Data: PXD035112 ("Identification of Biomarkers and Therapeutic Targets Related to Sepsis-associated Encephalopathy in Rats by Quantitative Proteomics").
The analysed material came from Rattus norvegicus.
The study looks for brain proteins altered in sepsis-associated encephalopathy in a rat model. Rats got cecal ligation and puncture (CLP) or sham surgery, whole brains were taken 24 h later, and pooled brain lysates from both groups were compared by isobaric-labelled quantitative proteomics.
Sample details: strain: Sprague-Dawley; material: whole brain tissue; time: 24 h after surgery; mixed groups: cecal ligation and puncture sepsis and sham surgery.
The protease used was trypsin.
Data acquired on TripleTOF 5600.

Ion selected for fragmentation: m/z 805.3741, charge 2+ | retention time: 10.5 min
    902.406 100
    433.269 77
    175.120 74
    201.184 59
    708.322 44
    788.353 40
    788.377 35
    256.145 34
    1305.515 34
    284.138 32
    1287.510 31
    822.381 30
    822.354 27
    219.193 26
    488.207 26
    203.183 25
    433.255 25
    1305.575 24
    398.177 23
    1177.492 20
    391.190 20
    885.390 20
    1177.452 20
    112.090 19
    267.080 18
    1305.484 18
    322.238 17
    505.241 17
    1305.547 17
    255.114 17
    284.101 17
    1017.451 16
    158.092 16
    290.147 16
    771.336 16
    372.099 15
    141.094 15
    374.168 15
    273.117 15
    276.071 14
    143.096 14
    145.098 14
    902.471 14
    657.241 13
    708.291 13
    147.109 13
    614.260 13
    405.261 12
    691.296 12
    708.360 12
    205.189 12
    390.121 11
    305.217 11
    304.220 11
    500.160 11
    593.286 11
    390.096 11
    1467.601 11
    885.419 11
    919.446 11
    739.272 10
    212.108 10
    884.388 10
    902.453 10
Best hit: (itraq8)-QC(cam)DNPWNTDR 99%
Modifications: an iTRAQ 8-plex tag on the N-terminus and carbamidomethylation on C2
Chemical formula: C59[13C]7H100N21[15N]O23S
Theoretical neutral mass: 1608.7258 Da
Precursor mass error: +4.9 ppm
Bonds covered: 8 of 9
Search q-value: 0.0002
Protein: Sodium- and chloride-dependent GABA transporter 1 (Slc6a1, P23978)
Residues the ladder does not order: P5-W6
Ion assignments:
    902.406 100 y(7)
    433.269 77 b(1)
    175.120 74 y(1)
    201.184 59 ?
    708.322 44 b(3)
    788.353 40 ?
    788.377 35 y(6)
    256.145 34 int. PW-28
    1305.515 34 ?
    284.138 32 int. PW
    1287.510 31 ?
    822.381 30 b(4)
    822.354 27 ?
    219.193 26 ?
    488.207 26 y(4)-17
    203.183 25 ?
    433.255 25 ?
    1305.575 24 ?
    398.177 23 ?
    1177.492 20 ?
    391.190 20 y(3)
    885.390 20 y(7)-17
    1177.452 20 y(9)
    112.090 19 ?
    267.080 18 ?
    1305.484 18 ?
    322.238 17 ?
    505.241 17 y(4)
    1305.547 17 ?
    255.114 17 ?
    284.101 17 ?
    1017.451 16 y(8)
    158.092 16 y(1)-17
    290.147 16 y(2)
    771.336 16 y(6)-17
    372.099 15 ?
    141.094 15 ?
    374.168 15 y(3)-17
    273.117 15 y(2)-17
    276.071 14 ?
    143.096 14 ?
    145.098 14 ?
    902.471 14 ?
    657.241 13 ?
    708.291 13 ?
    147.109 13 ?
    614.260 13 int. PWNTD
    405.261 12 ?
    691.296 12 b(3)-17
    708.360 12 ?
    205.189 12 ?
    390.121 11 ?
    305.217 11 ?
    304.220 11 ?
    500.160 11 ?
    593.286 11 ?
    390.096 11 ?
    1467.601 11 ?
    885.419 11 ?
    919.446 11 ?
    739.272 10 ?
    212.108 10 ?
    884.388 10 y(7)-18
    902.453 10 ?